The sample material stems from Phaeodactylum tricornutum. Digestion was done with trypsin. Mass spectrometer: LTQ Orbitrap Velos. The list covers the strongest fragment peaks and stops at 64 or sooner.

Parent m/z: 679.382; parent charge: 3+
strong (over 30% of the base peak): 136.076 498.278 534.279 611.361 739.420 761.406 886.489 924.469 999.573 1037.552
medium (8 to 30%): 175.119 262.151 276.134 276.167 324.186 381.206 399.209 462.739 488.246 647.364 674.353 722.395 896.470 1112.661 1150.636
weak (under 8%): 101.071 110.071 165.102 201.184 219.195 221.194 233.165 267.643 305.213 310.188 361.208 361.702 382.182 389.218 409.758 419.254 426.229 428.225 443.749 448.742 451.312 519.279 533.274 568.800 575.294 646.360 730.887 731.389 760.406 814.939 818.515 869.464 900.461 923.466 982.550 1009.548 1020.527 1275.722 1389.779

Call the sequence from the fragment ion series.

With m/z 679.382 and charge 3+, the precursor has a neutral mass of 2035.124 Da.

The y ions, taken from the C-terminus, build up from water plus a proton (19.018):
y1 175.119: +156.101 = R
y2 262.151: +87.032 = S
y3 399.209: +137.058 = H
y4 498.278: +99.069 = V
y5 611.361: +113.083 = L/I
y6 739.420: +128.059 = Q
y7 886.489: +147.069 = F
y8 999.573: +113.084 = L/I
y9 1112.661: +113.088 = L/I
y10 1275.722: +163.061 = Y
y11 1389.779: +114.057 = N
Delta (MH+ - last y): 646.35 = unidentified residues

b ladder from the N-terminus, baseline proton = 1.007:
b1 419.254: +418.247 = N with the terminal +304.21
b2 534.279: +115.025 = D
b3 647.364: +113.085 = L/I
b4 761.406: +114.042 = N
b5 924.469: +163.063 = Y
b6 1037.552: +113.083 = L/I
b7 1150.636: +113.084 = L/I

Calculated mass 2035.116 Da; matched peptide [+304.2054]-NDINYLLFQIVHSR. The steps do not tell L from I, so the letters chosen there are not shown by the ladders.

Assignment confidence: high
Peak labels:
mz,ion
101.071,imm. Q
110.071,imm. H
136.076,imm. Y
175.119,y1
262.151,y2
276.134,internal FQ
305.213,intact tag
361.208,y6-H2O++
361.702,y6-NH3++
382.182,y3-NH3
389.218,internal LFQ
399.209,y3
419.254,b1
443.749,y7++
498.278,y4
534.279,b2
611.361,y5
647.364,b3
722.395,y6-NH3
739.420,y6
761.406,b4
869.464,y7-NH3
886.489,y7
924.469,b5
982.550,y8-NH3
999.573,y8
1020.527,b6-NH3
1037.552,b6
1112.661,y9
1150.636,b7
1275.722,y10
1389.779,y11